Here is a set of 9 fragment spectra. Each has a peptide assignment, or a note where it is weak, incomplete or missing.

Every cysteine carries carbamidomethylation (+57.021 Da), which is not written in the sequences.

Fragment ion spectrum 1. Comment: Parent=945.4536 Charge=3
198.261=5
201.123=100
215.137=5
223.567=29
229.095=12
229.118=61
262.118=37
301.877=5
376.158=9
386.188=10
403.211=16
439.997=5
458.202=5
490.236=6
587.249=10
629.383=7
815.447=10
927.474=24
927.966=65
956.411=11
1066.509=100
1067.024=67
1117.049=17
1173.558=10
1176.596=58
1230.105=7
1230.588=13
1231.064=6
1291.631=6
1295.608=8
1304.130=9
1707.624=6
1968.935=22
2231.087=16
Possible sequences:
  DIFNNVYDSATFRDPYTGEIIPMR | 0.99
Mass error: +0.3 ppm; Bonds covered: 12 of 23; Measured neutral mass: 2833.339 Da
Peaks accounted for:
ion	m/z
a2	201.123
internal NN	229.095
b2	229.118
internal FN	262.118
y3-17	386.188
y3	403.211
b4	490.236
b5-17	587.249
y5	629.383
y7	815.447
y16^2	927.474
y18^2	1066.509
y10	1176.596
y21^2	1230.105
y11	1291.631
y17	1968.935
y19	2231.087

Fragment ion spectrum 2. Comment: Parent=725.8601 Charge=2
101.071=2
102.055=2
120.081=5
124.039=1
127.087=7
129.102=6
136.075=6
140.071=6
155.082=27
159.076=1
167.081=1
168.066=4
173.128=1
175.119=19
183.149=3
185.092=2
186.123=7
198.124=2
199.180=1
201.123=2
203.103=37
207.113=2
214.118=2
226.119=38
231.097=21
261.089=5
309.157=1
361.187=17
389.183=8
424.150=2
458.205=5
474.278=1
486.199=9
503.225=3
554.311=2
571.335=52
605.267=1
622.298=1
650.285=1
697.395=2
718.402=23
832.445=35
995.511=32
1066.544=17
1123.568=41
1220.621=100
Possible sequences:
  TEPGAYNFPLWR | 0.99
Mass error: +1.1 ppm; Bonds covered: 9 of 11; Measured neutral mass: 1449.706 Da
Peaks accounted for:
ion	m/z
imm. E	102.055
imm. F	120.081
internal PG-28	127.087
imm. Y	136.075
internal PG	155.082
y1	175.119
a2	203.103
internal PGA	226.119
b2	231.097
internal PGAY	389.183
y3	474.278
internal PGAYN	503.225
y4-17	554.311
y4	571.335
y5	718.402
y6	832.445
y7	995.511
y8	1066.544
y9	1123.568
y10	1220.621

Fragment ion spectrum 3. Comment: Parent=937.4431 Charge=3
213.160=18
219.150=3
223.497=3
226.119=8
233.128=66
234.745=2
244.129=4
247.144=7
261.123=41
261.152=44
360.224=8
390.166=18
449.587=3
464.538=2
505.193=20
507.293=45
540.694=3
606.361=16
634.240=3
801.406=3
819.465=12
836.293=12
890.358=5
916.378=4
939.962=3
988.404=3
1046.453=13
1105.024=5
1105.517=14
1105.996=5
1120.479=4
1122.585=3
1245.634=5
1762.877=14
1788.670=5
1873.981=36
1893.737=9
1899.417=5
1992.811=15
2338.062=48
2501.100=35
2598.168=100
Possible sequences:
  VIPYEDESDSRYSFTSDNVVFVNK | 0.90
Mass error: -0.3 ppm; Bonds covered: 11 of 23; Measured neutral mass: 2809.307 Da
Peaks accounted for:
ion	m/z
b2	213.160
internal VF-28	219.150
internal PY-28	233.128
y2-17	244.129
internal VF	247.144
internal PY	261.123
y2	261.152
y3	360.224
internal PYE	390.166
internal PYED	505.193
y4	507.293
y5	606.361
internal PYEDE	634.240
y7	819.465
y19^2	1105.024
y10	1122.585
y15	1762.877
y20	2338.062
y21	2501.100
y22	2598.168

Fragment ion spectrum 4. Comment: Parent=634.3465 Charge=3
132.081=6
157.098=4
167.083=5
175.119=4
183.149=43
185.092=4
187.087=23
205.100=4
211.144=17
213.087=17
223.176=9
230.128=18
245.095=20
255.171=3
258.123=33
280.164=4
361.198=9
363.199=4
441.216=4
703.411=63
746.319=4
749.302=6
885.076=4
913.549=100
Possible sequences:
  TMPM[Oxidation]PVTTIPISITQVR | 0.35
  TM[Oxidation]PMPVTTIPISITQVR | 0.25
The peaks do not settle the modification site.
Measured neutral mass: 1900.018 Da
Peaks accounted for for the leading candidate:
ion	m/z
y1	175.119
internal IP-28	183.149
a2	205.100
internal IP	211.144
internal PM[Oxidation]	245.095
internal PM[Oxidation]PV	441.216
y6	703.411
y8	913.549

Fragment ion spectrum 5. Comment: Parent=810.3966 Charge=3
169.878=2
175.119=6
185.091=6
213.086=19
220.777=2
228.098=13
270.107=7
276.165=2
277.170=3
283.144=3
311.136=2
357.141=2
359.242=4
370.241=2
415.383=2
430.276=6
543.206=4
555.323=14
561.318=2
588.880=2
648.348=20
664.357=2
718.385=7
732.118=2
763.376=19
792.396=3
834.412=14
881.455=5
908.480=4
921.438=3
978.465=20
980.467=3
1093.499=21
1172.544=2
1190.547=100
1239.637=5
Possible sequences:
  ASSLYYKLNAGAPDGSADSMAALR | 0.90
Mass error: -0.5 ppm; Bonds covered: 11 of 23; Measured neutral mass: 2428.168 Da
Peaks accounted for:
ion	m/z
y1	175.119
internal PD-28	185.091
internal PD	213.086
b3-18	228.098
internal PDG	270.107
internal PDGS	357.141
y3	359.242
y4	430.276
internal PDGSAD	543.206
y5	561.318
y6	648.348
y7	763.376
y8	834.412
b8-18	908.480
y9	921.438
y10	978.465
y11	1093.499
y12-18	1172.544
y12	1190.547
b12	1239.637

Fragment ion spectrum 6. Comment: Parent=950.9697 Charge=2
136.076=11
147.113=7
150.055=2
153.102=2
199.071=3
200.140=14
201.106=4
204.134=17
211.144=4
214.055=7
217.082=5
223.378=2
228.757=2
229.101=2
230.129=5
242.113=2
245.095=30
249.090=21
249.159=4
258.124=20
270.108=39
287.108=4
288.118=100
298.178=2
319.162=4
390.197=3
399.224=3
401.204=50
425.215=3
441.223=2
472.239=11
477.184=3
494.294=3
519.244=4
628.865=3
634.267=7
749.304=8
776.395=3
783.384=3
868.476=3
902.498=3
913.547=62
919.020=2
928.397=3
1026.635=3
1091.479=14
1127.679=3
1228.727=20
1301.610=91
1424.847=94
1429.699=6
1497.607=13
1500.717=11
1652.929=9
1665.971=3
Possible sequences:
  [Acetyl]-SSAIAKPIYFFDEADGK | 0.99
Mass error: -0.3 ppm; Bonds covered: 13 of 16; Measured neutral mass: 1899.925 Da
Peaks accounted for:
ion	m/z
imm. Y	136.076
y1	147.113
b2-18	199.071
internal AK	200.140
y2	204.134
internal PI	211.144
b2	217.082
b3-18	270.108
b3	288.118
y3	319.162
y4	390.197
b4	401.204
b5	472.239
y5	519.244
y6	634.267
b14-17^2	783.384
y8	928.397
y9	1091.479
y11	1301.610
y12	1429.699
y13	1500.717

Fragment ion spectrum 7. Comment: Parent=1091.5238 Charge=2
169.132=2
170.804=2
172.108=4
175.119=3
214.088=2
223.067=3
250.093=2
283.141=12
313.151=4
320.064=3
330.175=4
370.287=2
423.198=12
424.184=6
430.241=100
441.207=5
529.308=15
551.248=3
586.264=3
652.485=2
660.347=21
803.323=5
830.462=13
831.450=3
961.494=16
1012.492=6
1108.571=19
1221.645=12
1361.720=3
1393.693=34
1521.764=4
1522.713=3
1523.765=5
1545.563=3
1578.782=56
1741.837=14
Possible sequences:
  TGPGQYGQGDIFMGIMVPASR | 0.99
Mass error: -0.8 ppm; Bonds covered: 14 of 20; Measured neutral mass: 2181.033 Da
Peaks accounted for:
ion	m/z
y1	175.119
internal PGQ	283.141
b4	313.151
b5-18	423.198
b5-17	424.184
y4	430.241
b5	441.207
y5	529.308
b6-18	586.264
y6	660.347
y8	830.462
y9	961.494
y19^2	1012.492
y10	1108.571
y11	1221.645
y13	1393.693
y14	1521.764
b15	1522.713
y15	1578.782
y16	1741.837

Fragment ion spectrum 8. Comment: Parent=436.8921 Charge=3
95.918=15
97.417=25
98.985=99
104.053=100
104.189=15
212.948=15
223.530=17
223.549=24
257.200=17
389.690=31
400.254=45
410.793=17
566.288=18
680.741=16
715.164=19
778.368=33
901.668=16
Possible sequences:
  KLASMPDYNAAK | 0.90
Mass error: +0.1 ppm; Bonds covered: 3 of 11; Measured neutral mass: 1307.654 Da
Peaks accounted for:
ion	m/z
imm. M	104.053
y7^2	389.690
b4	400.254
y5	566.288
y7	778.368

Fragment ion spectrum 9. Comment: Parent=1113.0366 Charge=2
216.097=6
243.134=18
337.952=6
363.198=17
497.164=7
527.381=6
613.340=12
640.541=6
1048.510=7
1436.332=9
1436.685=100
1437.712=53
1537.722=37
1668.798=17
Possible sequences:
  LEVNTMTPYQGQSYHITSR | 0.90
Mass error: +0.2 ppm; Bonds covered: 7 of 18; Measured neutral mass: 2224.059 Da
Peaks accounted for:
ion	m/z
internal NT	216.097
b2	243.134
y3	363.198
y5	613.340
y9	1048.510
y12	1436.685
y13	1537.722
y14	1668.798

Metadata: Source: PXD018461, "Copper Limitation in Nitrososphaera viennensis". The sample was prepared from Nitrososphaera viennensis EN76. The study examines how the soil ammonia-oxidizing archaeon Nitrososphaera viennensis responds to copper limitation induced by the chelator TETA. Transcriptomics compared copper-limited and copper-replete cultures. Proteomics covered only two copper-limited cultures harvested on day 13, with no control proteomes. The proteins had been digested by trypsin. Data acquired on Q Exactive Plus. Fragments with a clear isotope pattern were recalculated as singly charged ions.